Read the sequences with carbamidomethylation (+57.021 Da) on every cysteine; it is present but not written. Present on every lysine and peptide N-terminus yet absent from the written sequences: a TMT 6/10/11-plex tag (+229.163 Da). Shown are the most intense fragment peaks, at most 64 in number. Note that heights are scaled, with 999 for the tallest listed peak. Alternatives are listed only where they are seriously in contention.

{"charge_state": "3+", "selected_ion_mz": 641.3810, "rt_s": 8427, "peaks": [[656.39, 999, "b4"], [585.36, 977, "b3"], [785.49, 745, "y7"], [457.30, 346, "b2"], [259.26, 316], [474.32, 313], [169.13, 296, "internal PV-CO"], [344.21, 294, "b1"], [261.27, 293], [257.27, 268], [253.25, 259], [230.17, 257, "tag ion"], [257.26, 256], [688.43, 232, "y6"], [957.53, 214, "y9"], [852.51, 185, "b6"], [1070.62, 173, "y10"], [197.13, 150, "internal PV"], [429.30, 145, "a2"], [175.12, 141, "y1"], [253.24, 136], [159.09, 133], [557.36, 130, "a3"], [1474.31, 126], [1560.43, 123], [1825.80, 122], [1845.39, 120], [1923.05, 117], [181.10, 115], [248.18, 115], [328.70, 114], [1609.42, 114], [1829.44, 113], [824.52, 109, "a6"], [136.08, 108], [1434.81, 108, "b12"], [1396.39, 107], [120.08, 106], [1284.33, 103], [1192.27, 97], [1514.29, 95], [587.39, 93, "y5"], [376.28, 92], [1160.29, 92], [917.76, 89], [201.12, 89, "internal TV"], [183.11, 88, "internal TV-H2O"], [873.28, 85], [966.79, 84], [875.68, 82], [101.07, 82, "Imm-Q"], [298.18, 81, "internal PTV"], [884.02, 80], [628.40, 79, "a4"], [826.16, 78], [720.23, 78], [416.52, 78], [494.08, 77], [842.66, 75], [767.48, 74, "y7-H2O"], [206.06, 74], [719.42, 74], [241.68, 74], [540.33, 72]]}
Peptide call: NLQAPVLGDPTVITVR 99%
Formula: C83[13C]4H149N22[15N]O25
Theoretical neutral mass: 1921.1200 Da
Mass error: +0.6 ppm
Explained intensity: 55%
Cleavages seen: 11 of 15
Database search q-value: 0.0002
Protein match: Protocadherin Fat 4 (MGAL_10B068602, A0A8B6FW24)
Residues: 245-260
Taxon: Mytilus galloprovincialis
Neutral mass: 1921.121 Da

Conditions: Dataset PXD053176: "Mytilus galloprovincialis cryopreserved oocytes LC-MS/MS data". The biological source of the sample is Mytilus galloprovincialis. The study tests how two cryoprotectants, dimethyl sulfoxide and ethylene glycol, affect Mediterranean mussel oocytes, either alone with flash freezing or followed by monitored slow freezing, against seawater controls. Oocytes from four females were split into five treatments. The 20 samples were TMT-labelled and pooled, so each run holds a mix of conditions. Experimental condition: material: oocytes; multiplexed conditions: seawater control, DMSO 1.5 M, ethylene glycol 1.5 M, each cryoprotectant with flash freezing or monitored slow freezing; fraction: 6. The proteins were cleaved with trypsin. The mass spectrometer was LTQ Orbitrap Elite.